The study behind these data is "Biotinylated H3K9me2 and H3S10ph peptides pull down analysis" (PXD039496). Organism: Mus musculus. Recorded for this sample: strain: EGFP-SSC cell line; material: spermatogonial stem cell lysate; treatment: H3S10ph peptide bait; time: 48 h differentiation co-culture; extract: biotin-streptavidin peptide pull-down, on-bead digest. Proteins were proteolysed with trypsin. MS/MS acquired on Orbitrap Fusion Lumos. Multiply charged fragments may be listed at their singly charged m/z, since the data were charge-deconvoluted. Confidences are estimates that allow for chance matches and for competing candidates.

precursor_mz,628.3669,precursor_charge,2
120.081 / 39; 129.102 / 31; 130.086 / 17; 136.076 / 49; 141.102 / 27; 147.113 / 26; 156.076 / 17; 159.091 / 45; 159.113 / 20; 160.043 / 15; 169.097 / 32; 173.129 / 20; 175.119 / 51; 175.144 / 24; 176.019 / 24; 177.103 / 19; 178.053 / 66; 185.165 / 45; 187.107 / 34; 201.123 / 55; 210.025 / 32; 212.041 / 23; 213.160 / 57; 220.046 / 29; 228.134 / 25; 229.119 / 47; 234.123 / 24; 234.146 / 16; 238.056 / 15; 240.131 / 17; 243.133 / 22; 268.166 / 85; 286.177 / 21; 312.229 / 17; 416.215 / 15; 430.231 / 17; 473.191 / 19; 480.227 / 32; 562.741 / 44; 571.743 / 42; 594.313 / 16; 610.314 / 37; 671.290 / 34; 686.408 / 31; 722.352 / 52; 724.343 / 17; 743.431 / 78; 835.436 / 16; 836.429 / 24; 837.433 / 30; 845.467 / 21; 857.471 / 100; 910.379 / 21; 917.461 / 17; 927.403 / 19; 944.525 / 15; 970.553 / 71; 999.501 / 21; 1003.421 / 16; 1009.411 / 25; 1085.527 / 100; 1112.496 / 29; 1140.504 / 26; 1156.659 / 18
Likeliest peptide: VSVINGPEIISK
Confidence in the match: firm
PTMs: none
Formula: C56H98N14O18
Precursor error: +0.7 ppm
Explained intensity: 28%
Cleavages seen: 8 of 11
From protein: ATPase family gene 2 protein homolog A (Afg2a, Q3UMC0)
Protein's organism: Mus musculus
Observed mass: 1254.719 Da
Order not fixed by the main ion series: P7-I10
What each peak is: 129.102 y1-H2O+, 130.086 y1-NH3+, 147.113 y1+, 159.113 a2+, 169.097 b2-H2O+, 187.107 b2+, 234.146 y2+, 268.166 b3-H2O+, 286.177 b3+, 686.408 y6+, 743.431 y7+, 857.471 y8+, 970.553 y9+, 1156.659 y11+